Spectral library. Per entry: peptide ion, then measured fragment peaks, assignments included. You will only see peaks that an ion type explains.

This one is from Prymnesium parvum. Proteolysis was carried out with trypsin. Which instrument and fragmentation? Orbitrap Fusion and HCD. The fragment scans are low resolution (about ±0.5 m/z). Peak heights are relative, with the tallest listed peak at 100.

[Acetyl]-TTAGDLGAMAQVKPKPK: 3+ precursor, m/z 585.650
147.11 20 y_1
226.20 48 y_2-H2O
227.13 100 b_2-H2O or y_2-NH3
244.14 82 y_2
298.15 18 b_3-H2O
316.13 19 b_3
452.31 19 y_4-NH3
469.32 43 y_4
577.85 20 y_11++
597.39 26 y_5
634.28 18 y_12++
824.61 19 y_7
895.63 24 y_8
Match probability: 99%

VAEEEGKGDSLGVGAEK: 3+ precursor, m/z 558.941
143.12 100 a_2
147.15 27 y_1
171.17 90 b_2
258.12 22 y_2-H2O
259.07 23 y_2-NH3
276.15 19 y_2
300.18 19 b_3
330.11 8 y_3-NH3
347.12 9 y_3
404.29 50 y_4
405.23 14 y_4 isotope
503.27 10 y_5
615.31 14 b_6
673.36 8 y_7
760.43 15 y_8
788.87 83 y_16++
932.54 30 y_10
1117.59 9 y_12
Match probability: 99%